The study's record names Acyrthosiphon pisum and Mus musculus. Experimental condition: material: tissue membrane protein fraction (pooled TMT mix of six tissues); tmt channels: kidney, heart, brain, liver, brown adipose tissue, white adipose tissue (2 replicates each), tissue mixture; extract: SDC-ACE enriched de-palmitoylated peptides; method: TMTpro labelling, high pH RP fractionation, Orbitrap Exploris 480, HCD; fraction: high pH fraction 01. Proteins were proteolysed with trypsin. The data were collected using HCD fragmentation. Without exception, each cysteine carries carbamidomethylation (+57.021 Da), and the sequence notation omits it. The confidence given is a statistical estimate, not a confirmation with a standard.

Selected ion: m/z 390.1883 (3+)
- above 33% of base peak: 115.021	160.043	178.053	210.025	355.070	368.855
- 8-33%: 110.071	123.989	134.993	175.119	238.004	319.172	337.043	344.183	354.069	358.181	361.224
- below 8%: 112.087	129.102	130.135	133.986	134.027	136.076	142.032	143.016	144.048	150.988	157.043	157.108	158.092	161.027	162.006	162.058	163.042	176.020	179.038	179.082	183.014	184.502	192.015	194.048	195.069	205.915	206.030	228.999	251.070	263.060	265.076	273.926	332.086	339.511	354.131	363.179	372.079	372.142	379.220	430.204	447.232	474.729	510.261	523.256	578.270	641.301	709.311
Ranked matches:
#1 RRM(ox)MMQSGR, 75%
#2 RRMM(ox)MQSGR, 15%
Positional isomers that this scan does not fully resolve.
Marked peaks (first sequence):
112.087	imm R-NH3
157.108	b2++
158.092	y1-NH3
175.119	y1
319.172	y3
368.855	precursor-CH4SO+++
430.204	y4-NH3
447.232	y4
578.270	y5
709.311	y6